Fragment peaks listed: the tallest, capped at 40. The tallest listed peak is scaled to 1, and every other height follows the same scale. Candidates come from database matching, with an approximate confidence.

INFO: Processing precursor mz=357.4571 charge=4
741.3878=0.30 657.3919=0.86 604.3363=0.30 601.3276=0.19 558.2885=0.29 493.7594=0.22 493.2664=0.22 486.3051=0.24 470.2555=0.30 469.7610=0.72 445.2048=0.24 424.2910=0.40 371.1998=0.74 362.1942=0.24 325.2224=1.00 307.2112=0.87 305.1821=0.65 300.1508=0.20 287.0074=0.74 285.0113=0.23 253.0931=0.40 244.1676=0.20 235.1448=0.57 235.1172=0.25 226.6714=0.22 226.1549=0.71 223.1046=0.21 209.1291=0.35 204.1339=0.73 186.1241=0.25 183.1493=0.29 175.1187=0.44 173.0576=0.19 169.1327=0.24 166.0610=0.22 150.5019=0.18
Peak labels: 204.13 y2 +GK, 305.18 y3 +T, 604.34 y6 +DLA, 741.39 y7 +H, 371.20 y7++, 601.33 y11++, 226.15 b2 +KP, 325.22 b3 +V, 424.29 b4 +V, 469.76 b8++, 186.12 y2-H2O, 362.19 y7-H2O++, 209.13 b2-NH3, 307.21 b3-H2O, 253.09 HD internal
Best match: KPVVYVHDLATGK
Confidence: secure
Calculated mass: 1425.7980 Da | Error: +0.9 ppm | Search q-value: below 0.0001 | From protein: Tol-Pal system protein TolB (tolB, Q1LJX8) | Taxon: Cupriavidus metallidurans

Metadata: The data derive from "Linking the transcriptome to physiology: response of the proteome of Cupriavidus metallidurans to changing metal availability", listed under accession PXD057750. Organism(s): Cupriavidus metallidurans CH34. Conditions of this sample: medium: Tris-buffered mineral salt medium with sodium gluconate. Enzyme used for proteolysis: trypsin. Acquisition details: instrument Orbitrap Exploris 480, fragmentation HCD.